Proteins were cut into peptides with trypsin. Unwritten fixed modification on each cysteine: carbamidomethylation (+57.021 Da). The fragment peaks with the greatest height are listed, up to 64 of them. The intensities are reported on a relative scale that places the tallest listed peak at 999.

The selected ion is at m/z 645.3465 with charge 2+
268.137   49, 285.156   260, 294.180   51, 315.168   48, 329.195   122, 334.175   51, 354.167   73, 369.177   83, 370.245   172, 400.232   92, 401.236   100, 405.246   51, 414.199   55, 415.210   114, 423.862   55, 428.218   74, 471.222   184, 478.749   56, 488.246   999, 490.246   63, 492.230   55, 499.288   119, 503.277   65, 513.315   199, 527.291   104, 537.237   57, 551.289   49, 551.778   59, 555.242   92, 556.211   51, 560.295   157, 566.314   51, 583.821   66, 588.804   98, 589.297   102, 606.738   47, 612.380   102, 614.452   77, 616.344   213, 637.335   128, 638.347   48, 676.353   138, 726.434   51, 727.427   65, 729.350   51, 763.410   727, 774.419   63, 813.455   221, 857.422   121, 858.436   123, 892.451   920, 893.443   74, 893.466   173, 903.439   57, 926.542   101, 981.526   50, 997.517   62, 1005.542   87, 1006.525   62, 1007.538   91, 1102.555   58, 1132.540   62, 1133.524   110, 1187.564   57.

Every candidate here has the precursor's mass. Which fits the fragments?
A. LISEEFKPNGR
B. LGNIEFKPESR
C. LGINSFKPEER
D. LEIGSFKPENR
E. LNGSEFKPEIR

It's B: LGNIEFKPESR.

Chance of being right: 99%
Fragment matches: y4 488.246, y7 892.451, y6 763.410, b3 285.156, y5 616.344, y4-NH3 471.222, y9^2+ 560.295, a5 499.288, b5 527.291, y10^2+ 588.804, y8 1005.542, y8^2+ 503.277, y9-NH3^2+ 551.778, y9-NH3 1102.555, int. GNIE 414.199, y9-H2O^2+ 551.289